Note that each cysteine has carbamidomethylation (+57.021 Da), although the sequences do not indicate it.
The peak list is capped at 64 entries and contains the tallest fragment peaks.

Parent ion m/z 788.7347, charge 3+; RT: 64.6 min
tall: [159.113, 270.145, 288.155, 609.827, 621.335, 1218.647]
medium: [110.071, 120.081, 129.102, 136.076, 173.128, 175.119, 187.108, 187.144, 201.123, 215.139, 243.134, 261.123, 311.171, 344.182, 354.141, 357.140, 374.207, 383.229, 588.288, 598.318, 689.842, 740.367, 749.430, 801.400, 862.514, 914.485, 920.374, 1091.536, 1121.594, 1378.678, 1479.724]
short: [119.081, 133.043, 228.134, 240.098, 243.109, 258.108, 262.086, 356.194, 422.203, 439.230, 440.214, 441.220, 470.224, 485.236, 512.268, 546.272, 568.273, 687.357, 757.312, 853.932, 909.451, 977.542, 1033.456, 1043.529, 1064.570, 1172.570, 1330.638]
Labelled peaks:
175.119 y(1) +R
621.335 y(5)
311.171 y(5)²⁺
749.430 y(6) +K
862.514 y(7) +L
977.542 y(8) +D
1064.570 y(9) +S
1121.594 y(10) +G
1218.647 y(11) +P
609.827 y(11)²⁺
1378.678 y(12) +C
689.842 y(12)²⁺
1479.724 y(13) +T
740.367 y(13)²⁺
853.932 y(15)²⁺ +NL
187.108 b(2) +SV
288.155 b(3) +T
909.451 y(16)-NH3²⁺
270.145 b(3)-H2O
383.229 b(4)-H2O
512.268 b(5)-H2O
159.113 a(2)
173.128 internal VT-CO
187.144 internal TL-CO
201.123 internal VT
215.139 internal TL
228.134 internal NL
240.098 internal EQ-H2O
243.109 internal QN
243.134 internal LE
258.108 internal EQ
262.086 internal TC
344.182 internal TLE
356.194 internal QNL
357.140 internal PGSD
470.224 internal PGSDL
485.236 internal LEQN
598.318 internal PGSDLK
120.081 imm. F
133.043 imm. C(cam)
Best match: SVTLEQNLTCPGSDLKPFTTR [99%]
Theoretical neutral mass: 2363.1791 Da
Intensity explained: 75%
Bond coverage: 13 of 20
Organism: Homo sapiens
Neutral mass: 2363.182 Da
Residues the ladder does not order: S1-V2, L4-Q6, N7-L8, P17-T20

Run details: Material from Homo sapiens was analysed. The sample: clinical group: histologically normal; time: adult; material: frontal cortex; extract: basic reversed-phase peptide fractionation; method: basic reversed-phase fractionation, LTQ Orbitrap Elite; fraction: 13. Fragmentation by HCD.